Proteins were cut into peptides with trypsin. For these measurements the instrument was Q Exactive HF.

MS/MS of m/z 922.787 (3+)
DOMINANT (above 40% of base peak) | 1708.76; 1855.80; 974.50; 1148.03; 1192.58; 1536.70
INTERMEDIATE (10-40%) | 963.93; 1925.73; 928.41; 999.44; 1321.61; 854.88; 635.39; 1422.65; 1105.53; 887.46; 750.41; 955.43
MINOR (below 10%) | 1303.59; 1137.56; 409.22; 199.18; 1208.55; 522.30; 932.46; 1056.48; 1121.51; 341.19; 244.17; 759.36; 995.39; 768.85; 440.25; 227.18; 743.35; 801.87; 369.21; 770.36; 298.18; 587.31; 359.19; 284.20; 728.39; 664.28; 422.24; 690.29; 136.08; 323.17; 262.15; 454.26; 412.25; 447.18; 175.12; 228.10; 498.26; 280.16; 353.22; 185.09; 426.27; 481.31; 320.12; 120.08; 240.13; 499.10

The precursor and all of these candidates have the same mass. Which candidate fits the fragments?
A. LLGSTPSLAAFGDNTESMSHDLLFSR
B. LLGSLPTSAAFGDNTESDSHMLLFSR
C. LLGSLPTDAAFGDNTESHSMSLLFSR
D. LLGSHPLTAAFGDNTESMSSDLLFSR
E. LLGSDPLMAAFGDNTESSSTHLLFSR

A, LLGSTPSLAAFGDNTESMSHDLLFSR.

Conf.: confident
Marked peaks:
120.08: immonium F
175.12: y_1
185.09: int PS
199.18: a_2
227.18: b_2
262.15: y_2
280.16: int PSL-H2O
284.20: b_3
298.18: int PSL
320.12: int FGD
353.22: b_4-H2O
359.19: int LGST
369.21: int PSLA
409.22: y_3
440.25: int PSLAA
454.26: b_5-H2O
522.30: y_4
587.31: int PSLAAF
635.39: y_5
750.41: y_6
768.85: y_13 2+
854.88: y_15 2+
887.46: y_7
928.41: y_16 2+
955.43: y_17-NH3 2+
963.93: y_17 2+
974.50: y_8
999.44: y_18 2+
1105.53: y_9
1148.03: y_21 2+
1192.58: y_10
1303.59: y_11-H2O
1321.61: y_11
1422.65: y_12
1536.70: y_13
1708.76: y_15
1855.80: y_16